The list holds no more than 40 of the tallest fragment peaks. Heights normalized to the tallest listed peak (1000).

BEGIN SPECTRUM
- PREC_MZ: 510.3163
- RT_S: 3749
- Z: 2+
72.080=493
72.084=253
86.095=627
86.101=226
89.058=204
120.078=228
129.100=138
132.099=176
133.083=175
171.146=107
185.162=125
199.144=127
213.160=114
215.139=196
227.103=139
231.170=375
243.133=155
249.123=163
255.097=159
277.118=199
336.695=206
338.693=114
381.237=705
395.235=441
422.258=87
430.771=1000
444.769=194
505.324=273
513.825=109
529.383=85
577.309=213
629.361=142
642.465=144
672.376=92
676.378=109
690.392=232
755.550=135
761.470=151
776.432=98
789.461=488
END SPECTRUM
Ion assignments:
ion	m/z
y2	231.170
b4	577.309
b5	690.392
b6	789.461
b6²⁺	395.235
b7²⁺	444.769
y2-H2O	213.160
b5-H2O²⁺	336.695
a6	761.470
imm V	72.080
imm L/I	86.095
Candidate: REYKLVVL [0.90]; or EKYRLVVL [0.05]
The fragments do not clearly separate these candidates.
PTMs: none | Precursor error: +0.5 ppm | Explained intensity: 38% | Bond coverage: 4 of 7 | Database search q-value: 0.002 | Observed mass: 1018.618 Da | Order not shown by the fragments: R1-K4

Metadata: Sample origin: Homo sapiens. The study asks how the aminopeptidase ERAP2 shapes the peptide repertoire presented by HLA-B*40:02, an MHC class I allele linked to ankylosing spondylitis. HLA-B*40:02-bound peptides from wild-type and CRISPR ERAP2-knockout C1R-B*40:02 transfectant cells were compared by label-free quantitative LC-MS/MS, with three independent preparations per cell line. Sample conditions: strain: HMy2.C1R transfected with HLA-B*40:02; material: B lymphoblastoid cells; extract: HLA class I-bound peptides (W6/32 immunoaffinity, acid elution). Undigested sample; no protease applied. How were the spectra acquired? On Q Exactive, using HCD.